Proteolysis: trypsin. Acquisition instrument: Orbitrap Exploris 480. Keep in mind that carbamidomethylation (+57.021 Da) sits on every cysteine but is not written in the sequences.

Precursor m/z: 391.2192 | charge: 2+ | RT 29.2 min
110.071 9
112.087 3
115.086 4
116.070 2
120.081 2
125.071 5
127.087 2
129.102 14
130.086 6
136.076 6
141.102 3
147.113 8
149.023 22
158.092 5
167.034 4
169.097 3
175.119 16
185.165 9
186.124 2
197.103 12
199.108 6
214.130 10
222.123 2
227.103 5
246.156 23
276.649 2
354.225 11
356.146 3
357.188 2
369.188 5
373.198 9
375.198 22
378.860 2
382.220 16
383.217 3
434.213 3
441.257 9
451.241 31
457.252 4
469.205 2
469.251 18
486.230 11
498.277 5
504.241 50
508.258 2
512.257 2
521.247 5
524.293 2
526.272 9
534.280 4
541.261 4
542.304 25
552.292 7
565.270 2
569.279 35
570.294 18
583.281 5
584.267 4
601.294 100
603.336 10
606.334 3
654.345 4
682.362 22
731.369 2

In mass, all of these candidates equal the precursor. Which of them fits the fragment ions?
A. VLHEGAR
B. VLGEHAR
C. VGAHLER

Best fit: B
Count of matched b and y ions: 4 for A, 6 for B and 2 for C.

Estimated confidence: confident, 99%
Fragment matches:
* 175.119 = y1
* 246.156 = y2
* 383.217 = y3
* 512.257 = y4
* 569.279 = y5
* 682.362 = y6
* 158.092 = y1-NH3
* 185.165 = a2
* 110.071 = H immonium
* 112.087 = R-NH3 immonium